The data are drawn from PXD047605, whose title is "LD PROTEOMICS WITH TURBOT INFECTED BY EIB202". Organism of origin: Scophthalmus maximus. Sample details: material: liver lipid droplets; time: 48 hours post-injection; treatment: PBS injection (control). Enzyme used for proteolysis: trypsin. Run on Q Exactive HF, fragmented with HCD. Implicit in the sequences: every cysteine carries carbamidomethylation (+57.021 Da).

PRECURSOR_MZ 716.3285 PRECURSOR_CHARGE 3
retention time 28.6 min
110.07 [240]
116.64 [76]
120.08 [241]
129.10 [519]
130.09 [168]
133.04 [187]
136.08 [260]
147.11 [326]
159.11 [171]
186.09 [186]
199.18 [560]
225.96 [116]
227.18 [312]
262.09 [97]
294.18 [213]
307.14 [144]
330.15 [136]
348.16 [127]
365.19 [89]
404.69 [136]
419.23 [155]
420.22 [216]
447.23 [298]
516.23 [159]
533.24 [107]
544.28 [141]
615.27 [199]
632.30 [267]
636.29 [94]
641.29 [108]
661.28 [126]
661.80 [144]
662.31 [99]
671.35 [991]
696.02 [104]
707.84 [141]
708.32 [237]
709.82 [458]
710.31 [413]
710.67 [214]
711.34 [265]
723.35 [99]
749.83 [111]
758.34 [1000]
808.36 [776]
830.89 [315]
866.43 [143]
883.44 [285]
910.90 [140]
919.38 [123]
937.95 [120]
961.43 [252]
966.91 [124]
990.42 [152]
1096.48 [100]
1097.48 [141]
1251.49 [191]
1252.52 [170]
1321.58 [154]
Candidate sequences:
#1 ANPSYVPPPQCQPGEFACK, high, 90%
Modified residues: only the fixed ones
Formula: C94H139N25O29S2
Calculated monoisotopic mass: 2145.9612 Da
Precursor error: +1.2 ppm
Backbone bonds with an ion: 8 of 18
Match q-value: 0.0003
Stretches of unproven order: A1-N2, P3-Y5, P9-Q12, P13-A17
Peak labels: y1 (147.11), y2 (307.14), y7 (808.36), y7^2 (404.69), y11 (1321.58), y11^2 (661.28), y12^2 (709.82), y13^2 (758.34), b2 (186.09), b5 (533.24), b6 (632.30), y1-H2O (129.10), y1-NH3 (130.09), y5-H2O (636.29), y8-NH3 (919.38), y13-NH3^2 (749.83), b6-NH3 (615.27), b7-H2O (711.34), prec-H2O^3 (710.31), int. VPP (294.18), int. PSY-H2O (330.15), int. PSY (348.16), int. PPPQ (420.22), int. PSYV (447.23), int. PSYVP (544.28), int. PPPQCQ (708.32), F immonium (120.08), C(cam) immonium (133.04), Y immonium (136.08)